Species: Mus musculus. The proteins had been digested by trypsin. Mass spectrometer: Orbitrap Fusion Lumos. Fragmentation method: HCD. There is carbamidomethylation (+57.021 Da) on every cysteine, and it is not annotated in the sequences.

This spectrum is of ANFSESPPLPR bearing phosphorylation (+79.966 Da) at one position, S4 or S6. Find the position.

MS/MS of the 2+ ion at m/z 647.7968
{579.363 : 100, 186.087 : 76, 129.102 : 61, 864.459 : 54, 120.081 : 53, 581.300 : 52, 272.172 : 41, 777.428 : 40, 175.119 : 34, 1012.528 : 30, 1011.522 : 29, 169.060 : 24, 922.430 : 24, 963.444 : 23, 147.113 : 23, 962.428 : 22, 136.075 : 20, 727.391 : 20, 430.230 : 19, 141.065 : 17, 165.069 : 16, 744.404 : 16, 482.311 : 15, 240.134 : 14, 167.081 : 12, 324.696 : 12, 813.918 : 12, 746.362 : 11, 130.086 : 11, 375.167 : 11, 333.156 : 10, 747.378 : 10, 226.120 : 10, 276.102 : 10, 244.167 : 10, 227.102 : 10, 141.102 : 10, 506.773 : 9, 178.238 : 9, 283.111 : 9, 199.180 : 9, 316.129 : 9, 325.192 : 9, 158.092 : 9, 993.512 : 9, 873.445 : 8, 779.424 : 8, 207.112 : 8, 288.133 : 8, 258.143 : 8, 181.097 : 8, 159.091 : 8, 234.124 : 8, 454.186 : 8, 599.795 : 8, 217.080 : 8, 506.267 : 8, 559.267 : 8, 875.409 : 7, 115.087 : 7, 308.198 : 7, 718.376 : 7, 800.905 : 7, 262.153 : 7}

Looking at y6 at 746.362 and y7 at 875.409, the match is with S6, not with S4. The modification is placed on S6, which gives ANFSES[+79.9663]PPLPR.

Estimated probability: 99%
Fragment matches: 579.363 y5, 186.087 b2, 864.459 y8-98, 120.081 imm F, 272.172 y2, 777.428 y7-98, 175.119 y1, 1012.528 y9-98 M+1, 1011.522 y9-98, 169.060 b2-17, 962.428 y8, 482.311 y4, 324.696 y6-98^2, 746.362 y6, 333.156 b3, 506.773 y9-98^2 M+1, 316.129 b3-17, 158.092 a2, 217.080 SE internal, 506.267 y9-98^2, 875.409 y7, 308.198 PPL internal